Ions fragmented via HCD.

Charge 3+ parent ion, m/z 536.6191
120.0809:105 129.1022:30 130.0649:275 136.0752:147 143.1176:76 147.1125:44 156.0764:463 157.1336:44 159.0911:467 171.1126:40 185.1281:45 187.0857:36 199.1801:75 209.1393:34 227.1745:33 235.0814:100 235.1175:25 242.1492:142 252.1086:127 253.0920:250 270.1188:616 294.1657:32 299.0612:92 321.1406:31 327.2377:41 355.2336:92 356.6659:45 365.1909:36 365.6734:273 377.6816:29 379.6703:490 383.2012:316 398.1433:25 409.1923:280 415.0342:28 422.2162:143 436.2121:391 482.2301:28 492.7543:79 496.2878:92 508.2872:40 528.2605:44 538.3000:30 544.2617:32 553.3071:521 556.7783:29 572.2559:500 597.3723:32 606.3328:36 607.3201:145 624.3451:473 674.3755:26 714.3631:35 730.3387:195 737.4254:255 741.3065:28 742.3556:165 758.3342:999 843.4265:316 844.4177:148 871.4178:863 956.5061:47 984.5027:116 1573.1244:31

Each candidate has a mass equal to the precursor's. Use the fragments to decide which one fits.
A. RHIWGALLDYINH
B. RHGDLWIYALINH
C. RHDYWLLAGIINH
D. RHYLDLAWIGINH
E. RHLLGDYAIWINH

C

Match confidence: 0.99
Ion assignments: 156.08 y1+ | 270.12 y2+ | 383.20 y3+ | 496.29 y4+ | 553.31 y5+ | 624.35 y6+ | 737.43 y7+ | 294.17 b2+ | 409.19 b3+ | 572.26 b4+ | 758.33 b5+ | 379.67 b5++ | 871.42 b6+ | 436.21 b6++ | 984.50 b7+ | 492.75 b7++ | 556.78 b9++ | 252.11 y2-H2O+ | 253.09 y2-NH3+ | 365.19 y3-H2O+ | 607.32 y6-NH3+ | 741.31 b5-NH3+ | 544.26 a4+ | 730.34 a5+ | 843.43 a6+ | 956.51 a7+ | 143.12 int(GI-CO) | 157.13 int(LA-CO) | 171.11 int(GI) | 185.13 int(LA) | 199.18 int(LL-CO) | 227.17 int(LL) | 242.15 int(LAG) | 355.23 int(LLAG) | 136.08 immonium Y | 159.09 immonium W